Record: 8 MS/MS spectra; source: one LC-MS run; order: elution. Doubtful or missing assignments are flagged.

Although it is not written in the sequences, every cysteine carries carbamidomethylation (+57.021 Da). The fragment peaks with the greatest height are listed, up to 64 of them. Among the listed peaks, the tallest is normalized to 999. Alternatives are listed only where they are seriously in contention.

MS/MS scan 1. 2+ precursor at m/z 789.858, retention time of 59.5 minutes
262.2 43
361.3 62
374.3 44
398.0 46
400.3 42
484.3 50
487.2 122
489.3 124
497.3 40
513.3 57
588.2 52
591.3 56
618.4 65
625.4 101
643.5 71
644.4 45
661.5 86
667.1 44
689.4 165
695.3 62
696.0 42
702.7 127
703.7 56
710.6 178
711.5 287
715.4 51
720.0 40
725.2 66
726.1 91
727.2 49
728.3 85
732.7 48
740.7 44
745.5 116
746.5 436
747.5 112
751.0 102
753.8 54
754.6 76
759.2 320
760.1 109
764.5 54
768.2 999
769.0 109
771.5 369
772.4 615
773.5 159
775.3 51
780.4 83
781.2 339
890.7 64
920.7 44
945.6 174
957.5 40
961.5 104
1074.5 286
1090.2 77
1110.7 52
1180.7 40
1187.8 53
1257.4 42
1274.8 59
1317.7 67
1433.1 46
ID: (carb)-NM(ox)SIEQQAEQVDK (85%)
Mods: carbamylation on the N-terminus and oxidation on M2
Monoisotopic mass: 1577.6992 Da
Taxon: Bacillus subtilis
Annotated peaks: {"262.2": "y2", "361.3": "y3", "489.3": "y4", "618.4": "y5", "689.4": "y6", "945.6": "y8", "1074.5": "y9", "1187.8": "y10", "1274.8": "y11", "711.5": "y12++", "961.5": "b8", "1317.7": "b11", "702.7": "y12-H2O++", "374.3": "b3-H2O", "487.2": "b4-H2O", "781.2": "precursor-H2O++"}

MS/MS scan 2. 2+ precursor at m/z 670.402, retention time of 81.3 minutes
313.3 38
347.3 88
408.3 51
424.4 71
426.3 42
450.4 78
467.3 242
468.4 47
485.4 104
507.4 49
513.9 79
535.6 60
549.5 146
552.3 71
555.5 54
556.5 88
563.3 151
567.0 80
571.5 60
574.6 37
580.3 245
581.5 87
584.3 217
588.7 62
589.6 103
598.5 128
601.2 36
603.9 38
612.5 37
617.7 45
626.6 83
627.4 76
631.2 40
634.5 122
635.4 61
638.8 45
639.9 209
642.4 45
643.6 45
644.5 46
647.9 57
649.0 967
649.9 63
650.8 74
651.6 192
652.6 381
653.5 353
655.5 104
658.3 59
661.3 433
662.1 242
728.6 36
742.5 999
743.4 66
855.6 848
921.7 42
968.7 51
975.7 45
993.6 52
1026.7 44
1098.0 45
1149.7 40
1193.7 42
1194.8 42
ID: ELAK(carb)IAPNITVK (90%)
Mods: carbamylation on K4
Monoisotopic mass: 1338.7871 Da
Taxon: Bacillus subtilis
Annotated peaks: {"347.3": "y3", "574.6": "y5", "742.5": "y7", "855.6": "y8", "1026.7": "y9", "513.9": "y9++", "549.5": "y10++", "485.4": "b4", "598.5": "b5", "993.6": "b9", "1193.7": "b11", "467.3": "b4-H2O", "580.3": "b5-H2O", "651.6": "b6-H2O", "975.7": "b9-H2O", "661.3": "precursor-H2O++", "743.4": "y7 isotope"}

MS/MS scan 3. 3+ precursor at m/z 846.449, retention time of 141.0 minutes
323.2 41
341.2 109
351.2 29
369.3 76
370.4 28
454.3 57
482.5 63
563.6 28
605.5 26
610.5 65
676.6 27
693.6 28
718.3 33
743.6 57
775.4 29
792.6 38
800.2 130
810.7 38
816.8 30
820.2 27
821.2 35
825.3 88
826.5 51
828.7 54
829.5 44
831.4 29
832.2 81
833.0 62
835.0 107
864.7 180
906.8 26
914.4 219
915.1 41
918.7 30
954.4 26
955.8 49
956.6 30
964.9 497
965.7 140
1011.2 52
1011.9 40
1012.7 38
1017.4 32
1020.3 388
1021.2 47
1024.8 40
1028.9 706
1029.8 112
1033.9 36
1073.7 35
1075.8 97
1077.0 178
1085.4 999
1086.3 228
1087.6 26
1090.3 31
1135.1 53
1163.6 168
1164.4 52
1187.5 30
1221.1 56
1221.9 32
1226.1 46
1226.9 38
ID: PDGVIQTVEINAGGIGRDASNLVNK (90%)
Mods: none
Monoisotopic mass: 2536.3245 Da
Taxon: Bacillus subtilis
Annotated peaks: {"1073.7": "y10", "743.6": "y15++", "800.2": "y16++", "864.7": "y17++", "914.4": "y18++", "964.9": "y19++", "1028.9": "y20++", "1085.4": "y21++", "1163.6": "y23++", "369.3": "b4", "482.5": "b5", "810.7": "b8", "676.6": "b14++", "693.6": "b7-H2O", "792.6": "b8-H2O"}

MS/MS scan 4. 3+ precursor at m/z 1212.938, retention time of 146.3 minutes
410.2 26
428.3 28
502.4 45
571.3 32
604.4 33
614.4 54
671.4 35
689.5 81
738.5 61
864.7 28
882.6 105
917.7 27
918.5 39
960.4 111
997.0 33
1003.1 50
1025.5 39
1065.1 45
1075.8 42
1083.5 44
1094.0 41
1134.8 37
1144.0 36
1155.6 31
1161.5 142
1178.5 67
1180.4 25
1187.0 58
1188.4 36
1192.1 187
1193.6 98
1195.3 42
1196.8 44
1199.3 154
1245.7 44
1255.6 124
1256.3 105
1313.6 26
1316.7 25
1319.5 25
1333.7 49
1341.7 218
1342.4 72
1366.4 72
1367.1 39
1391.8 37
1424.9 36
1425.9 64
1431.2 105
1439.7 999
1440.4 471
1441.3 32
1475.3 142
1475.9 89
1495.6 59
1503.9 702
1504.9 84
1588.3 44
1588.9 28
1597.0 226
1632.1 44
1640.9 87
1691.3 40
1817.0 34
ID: (carb)-LTTSWGAPVGDNQNSMTAGSRGPTLIQDVHLLEK (35%)
Annotated peaks: {"502.4": "y4", "738.5": "y6", "917.7": "y17++", "1255.6": "y23++", "1817.0": "y17-NH3", "428.3": "b4-H2O", "614.4": "b5-H2O", "671.4": "b6-H2O", "689.5": "b6 or y19+++"}

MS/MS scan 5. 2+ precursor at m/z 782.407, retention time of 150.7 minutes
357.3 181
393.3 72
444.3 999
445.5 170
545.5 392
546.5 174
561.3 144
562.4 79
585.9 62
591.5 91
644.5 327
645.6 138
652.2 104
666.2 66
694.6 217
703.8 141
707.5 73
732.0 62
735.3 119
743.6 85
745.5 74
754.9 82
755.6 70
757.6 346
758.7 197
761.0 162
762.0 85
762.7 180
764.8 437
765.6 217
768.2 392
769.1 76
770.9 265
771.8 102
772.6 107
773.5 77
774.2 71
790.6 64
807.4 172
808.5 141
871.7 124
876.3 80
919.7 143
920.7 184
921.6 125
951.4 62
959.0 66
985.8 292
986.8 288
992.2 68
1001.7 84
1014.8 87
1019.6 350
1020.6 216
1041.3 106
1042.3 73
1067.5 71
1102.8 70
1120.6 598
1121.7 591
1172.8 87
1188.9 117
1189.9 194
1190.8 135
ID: (carb)-DFSWDIIVTSPLK (85%)
Mods: carbamylation on the N-terminus
Monoisotopic mass: 1562.7981 Da
Taxon: Bacillus subtilis
Annotated peaks: {"357.3": "y3", "444.3": "y4", "545.5": "y5", "644.5": "y6", "757.6": "y7", "985.8": "y9", "703.8": "y12++", "393.3": "b3", "807.4": "b6", "1019.6": "b8", "1120.6": "b9", "561.3": "b4-H2O", "1001.7": "b8-H2O", "445.5": "y4 isotope", "546.5": "y5 isotope", "645.6": "y6 isotope", "758.7": "y7 isotope", "1020.6": "b8 isotope"}

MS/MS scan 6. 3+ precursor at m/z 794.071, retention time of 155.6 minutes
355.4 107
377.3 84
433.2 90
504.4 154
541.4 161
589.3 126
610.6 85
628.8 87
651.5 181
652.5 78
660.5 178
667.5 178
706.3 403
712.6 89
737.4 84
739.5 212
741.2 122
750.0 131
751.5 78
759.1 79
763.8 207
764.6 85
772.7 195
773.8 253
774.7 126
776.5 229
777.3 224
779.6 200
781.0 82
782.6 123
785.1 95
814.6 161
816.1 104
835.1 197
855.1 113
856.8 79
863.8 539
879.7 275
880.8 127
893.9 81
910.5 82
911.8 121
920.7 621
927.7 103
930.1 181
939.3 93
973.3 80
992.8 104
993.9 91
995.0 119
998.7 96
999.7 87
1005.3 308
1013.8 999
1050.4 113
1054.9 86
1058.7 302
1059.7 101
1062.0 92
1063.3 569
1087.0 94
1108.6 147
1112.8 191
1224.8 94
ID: (carb)-LVVWNGPM(ox)GVFEIDLFAQGTK (85%)
Mods: carbamylation on the N-terminus and oxidation on M8
Monoisotopic mass: 2379.1933 Da
Taxon: Bacillus subtilis
Annotated peaks: {"433.2": "y4", "504.4": "y5", "651.5": "y6", "879.7": "y8", "992.8": "y9", "835.1": "y15++", "863.8": "y16++", "920.7": "y17++", "1063.3": "y19++", "355.4": "b3", "541.4": "b4", "712.6": "b6", "751.5": "b13++", "939.3": "b16++", "856.8": "b15-H2O++", "1013.8": "y18++ or b9", "1112.8": "y20++ or b10", "652.5": "y6 isotope", "880.8": "y8 isotope"}

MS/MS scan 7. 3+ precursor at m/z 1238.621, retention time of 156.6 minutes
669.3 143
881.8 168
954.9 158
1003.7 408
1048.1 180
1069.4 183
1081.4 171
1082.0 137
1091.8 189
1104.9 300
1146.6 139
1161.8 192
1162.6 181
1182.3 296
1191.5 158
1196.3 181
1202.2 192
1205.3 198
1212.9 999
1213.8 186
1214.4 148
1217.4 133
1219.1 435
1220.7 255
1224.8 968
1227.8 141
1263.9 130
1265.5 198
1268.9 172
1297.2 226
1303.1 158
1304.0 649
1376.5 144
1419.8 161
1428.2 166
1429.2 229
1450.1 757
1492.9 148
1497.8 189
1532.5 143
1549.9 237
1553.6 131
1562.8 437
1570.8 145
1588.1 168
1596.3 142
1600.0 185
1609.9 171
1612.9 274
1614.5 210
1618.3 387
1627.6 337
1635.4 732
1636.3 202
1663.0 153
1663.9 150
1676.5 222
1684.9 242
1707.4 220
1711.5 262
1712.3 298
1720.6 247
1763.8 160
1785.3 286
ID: unidentified

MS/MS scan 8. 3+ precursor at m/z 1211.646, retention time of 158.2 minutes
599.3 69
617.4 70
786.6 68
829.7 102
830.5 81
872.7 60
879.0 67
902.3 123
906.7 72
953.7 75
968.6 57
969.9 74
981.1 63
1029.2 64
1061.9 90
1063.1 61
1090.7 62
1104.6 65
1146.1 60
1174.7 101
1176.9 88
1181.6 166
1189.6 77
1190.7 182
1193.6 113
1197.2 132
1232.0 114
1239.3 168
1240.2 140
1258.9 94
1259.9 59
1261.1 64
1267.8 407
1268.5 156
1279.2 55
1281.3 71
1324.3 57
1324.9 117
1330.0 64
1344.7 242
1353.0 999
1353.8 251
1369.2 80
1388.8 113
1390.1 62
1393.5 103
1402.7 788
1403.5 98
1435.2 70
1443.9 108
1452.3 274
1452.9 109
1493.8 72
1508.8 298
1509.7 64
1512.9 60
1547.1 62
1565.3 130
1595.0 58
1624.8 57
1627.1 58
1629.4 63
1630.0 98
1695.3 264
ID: SDSDVLLVVGIGGSYLGARAAIEALNHAFYNTLPK isolated at M+1 (70%); alternatively SDSDVLLVVGIGGSYLGARAAIEALN(deam)HAFYNTLPK (15%)
Taxon: Bacillus subtilis
Annotated peaks, taking the likeliest candidate: {"953.7": "y8", "1090.7": "y9", "1388.8": "y12", "1029.2": "y19++", "1239.3": "y23++", "1267.8": "y24++", "1324.3": "y25++", "1353.0": "y26++", "902.3": "y26+++", "1402.7": "y27++", "1452.3": "y28++", "1508.8": "y29++", "1565.3": "y30++", "617.4": "b6", "1695.3": "b33++", "1393.5": "y27-H2O++", "599.3": "b6-H2O", "1629.4": "b32-H2O++"}

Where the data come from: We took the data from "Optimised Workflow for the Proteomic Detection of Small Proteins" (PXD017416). The analysed material came from Bacillus subtilis subsp. subtilis str. 168. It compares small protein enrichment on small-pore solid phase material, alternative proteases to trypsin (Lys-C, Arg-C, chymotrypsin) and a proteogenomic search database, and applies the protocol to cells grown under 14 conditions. Conditions of this sample: strain: 168 trp+; material: cells; extract: Lys-C digest; method: LTQ Orbitrap Elite, CID. Proteolytic enzyme: trypsin. Peptides were fragmented with CID. Low-resolution MS/MS; allow 0.5 m/z on fragment masses.